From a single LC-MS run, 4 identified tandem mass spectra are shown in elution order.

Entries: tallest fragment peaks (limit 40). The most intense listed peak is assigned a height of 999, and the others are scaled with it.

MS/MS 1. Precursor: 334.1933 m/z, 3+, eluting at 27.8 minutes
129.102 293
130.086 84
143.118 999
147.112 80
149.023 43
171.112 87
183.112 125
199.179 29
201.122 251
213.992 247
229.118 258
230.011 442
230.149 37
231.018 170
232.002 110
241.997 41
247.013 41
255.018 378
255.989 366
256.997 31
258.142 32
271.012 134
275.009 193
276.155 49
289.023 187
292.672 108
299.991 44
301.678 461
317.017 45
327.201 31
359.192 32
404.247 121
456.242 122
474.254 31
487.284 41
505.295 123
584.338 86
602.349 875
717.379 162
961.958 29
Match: (+42.01)-KLDPTKEK (98%)
Mods: acetylation on the N-terminus
Fragment assignments: {"y1-H2O": 129.102, "y1-NH3": 130.086, "a1": 143.118, "y1": 147.112, "b1": 171.112, "internal LD-CO": 201.122, "internal LD": 229.118, "internal TK": 230.149, "y2-H2O": 258.142, "y2": 276.155, "y5-H2O^2+": 292.672, "y5^2+": 301.678, "internal PTK": 327.201, "y6^2+": 359.192, "y3": 404.247, "internal PTKE": 456.242, "y4-H2O": 487.284, "y4": 505.295, "y5-H2O": 584.338, "y5": 602.349, "y6": 717.379}

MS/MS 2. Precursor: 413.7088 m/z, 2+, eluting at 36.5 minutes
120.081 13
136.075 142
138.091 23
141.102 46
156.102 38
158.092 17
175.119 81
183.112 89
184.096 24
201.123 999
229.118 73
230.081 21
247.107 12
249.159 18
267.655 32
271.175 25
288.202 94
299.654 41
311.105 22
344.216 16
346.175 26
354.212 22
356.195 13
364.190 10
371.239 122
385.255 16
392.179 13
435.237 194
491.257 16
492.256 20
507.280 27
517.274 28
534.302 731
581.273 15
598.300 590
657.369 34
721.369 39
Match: DLYM(+15.99)LR (99%)
Mods: oxidation on M4
Fragment assignments: {"imm Y": 136.075, "y1-NH3": 158.092, "y1": 175.119, "a2": 201.123, "b2": 229.118, "y4-CH4SO^2+": 267.655, "y2-NH3": 271.175, "y2": 288.202, "y4^2+": 299.654, "internal YM(+15.99)": 311.105, "y5^2+": 356.195, "y3-CH4SO": 371.239, "b3": 392.179, "y3": 435.237, "y4-CH4SO": 534.302, "y4-NH3": 581.273, "y4": 598.300}

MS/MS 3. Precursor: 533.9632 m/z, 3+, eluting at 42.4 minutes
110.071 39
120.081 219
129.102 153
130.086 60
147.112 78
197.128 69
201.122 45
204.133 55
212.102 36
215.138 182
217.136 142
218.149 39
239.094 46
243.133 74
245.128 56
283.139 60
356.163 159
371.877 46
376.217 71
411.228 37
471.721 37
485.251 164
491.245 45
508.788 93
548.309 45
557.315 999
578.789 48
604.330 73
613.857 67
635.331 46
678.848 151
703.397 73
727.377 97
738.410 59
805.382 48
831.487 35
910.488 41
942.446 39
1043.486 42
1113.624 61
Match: ELMIPGGAKVIDATGK (99%)
Mods: none
Fragment assignments: {"y1-H2O": 129.102, "y1-NH3": 130.086, "y1": 147.112, "y2": 204.133, "internal PGG": 212.102, "a2": 215.138, "b2": 243.133, "internal PGGA": 283.139, "b3-H2O": 356.163, "y4": 376.217, "y5": 491.245, "y11^2+": 508.788, "y12-H2O^2+": 548.309, "y12^2+": 557.315, "y6": 604.330, "y13^2+": 613.857, "y7": 703.397, "y8": 831.487, "y12": 1113.624}

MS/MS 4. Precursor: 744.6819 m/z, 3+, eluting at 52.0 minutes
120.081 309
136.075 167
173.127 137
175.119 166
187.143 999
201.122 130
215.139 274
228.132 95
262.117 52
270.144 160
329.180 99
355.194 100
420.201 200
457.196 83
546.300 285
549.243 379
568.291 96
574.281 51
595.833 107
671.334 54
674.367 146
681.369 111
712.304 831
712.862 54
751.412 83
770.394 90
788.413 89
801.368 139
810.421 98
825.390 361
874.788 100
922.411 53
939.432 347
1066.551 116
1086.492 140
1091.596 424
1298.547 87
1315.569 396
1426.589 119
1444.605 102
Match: TISASTQVQGGDFNLYENMR as its M+1 isotope (85%); else TISASTQVQ(+0.98)GGDFNLYENMR (5%)
Mods: none
Fragment assignments under the best match: {"imm F": 120.081, "imm Y": 136.075, "internal IS-CO": 173.127, "y1": 175.119, "a2": 187.143, "internal IS": 201.122, "b2": 215.139, "internal QV": 228.132, "internal FN": 262.117, "internal TQV": 329.180, "b4-H2O": 355.194, "y3": 420.201, "y4": 549.243, "b7-H2O": 671.334, "y5": 712.304, "b8": 788.413, "y6": 825.390, "y7-NH3": 922.411, "y7": 939.432, "y8": 1086.492, "y11-NH3": 1298.547, "y11": 1315.569, "y12-NH3": 1426.589}

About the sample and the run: Species of origin: Homo sapiens. The proteins had been digested by trypsin. These are HCD spectra.